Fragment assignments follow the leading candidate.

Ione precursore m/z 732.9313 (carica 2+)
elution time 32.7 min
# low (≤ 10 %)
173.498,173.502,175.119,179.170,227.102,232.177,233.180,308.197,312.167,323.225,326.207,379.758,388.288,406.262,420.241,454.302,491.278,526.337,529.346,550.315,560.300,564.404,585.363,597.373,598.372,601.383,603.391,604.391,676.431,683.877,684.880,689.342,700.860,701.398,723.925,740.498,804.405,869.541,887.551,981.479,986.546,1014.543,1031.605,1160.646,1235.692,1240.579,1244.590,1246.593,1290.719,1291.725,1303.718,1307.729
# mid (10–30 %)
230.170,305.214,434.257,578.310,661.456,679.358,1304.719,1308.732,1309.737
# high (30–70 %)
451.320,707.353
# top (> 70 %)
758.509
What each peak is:
| m/z | ion |
|---|---|
| 227.102 | internal-EP |
| 305.214 | tag ion |
| 308.197 | internal-PPL |
| 379.758 | y4^2 |
| 406.262 | a1 |
| 434.257 | b1 |
| 451.320 | y1 |
| 491.278 | b2 |
| 550.315 | a3 |
| 560.300 | b3-H2O |
| 564.404 | y2 |
| 578.310 | b3 |
| 661.456 | y3 |
| 679.358 | a4 |
| 689.342 | b4-H2O |
| 707.353 | b4 |
| 723.925 | precursor-H2O^2 |
| 740.498 | y4-H2O |
| 758.509 | y4 |
| 804.405 | b5 |
| 869.541 | y5-H2O |
| 887.551 | y5 |
| 986.546 | a7 |
| 1014.543 | b7 |
| 1031.605 | y7 |
Possible sequences:
- [TMTpro]-EGSEPPLK[TMTpro] (99%)
PTMs: a TMTpro tag on the N-terminus and a TMTpro tag on K8
Elemental formula: C53[13C]14H111N11[15N]4O20
Theoretical neutral mass: 1463.8481 Da
Backbone bonds with an ion: 7 of 7
Source protein: Cell adhesion molecule 3 (Cadm3, Q1WIM3)
Location: 268-275
Precursor neutral mass: 1463.848 Da
Stretches of unproven order: none

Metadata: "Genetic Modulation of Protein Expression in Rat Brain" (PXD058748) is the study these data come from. Material from Rattus norvegicus was analysed. The sample: material: whole brain. The protease used was trypsin. Peptides were fragmented with HCD and the spectra were recorded on Orbitrap Fusion.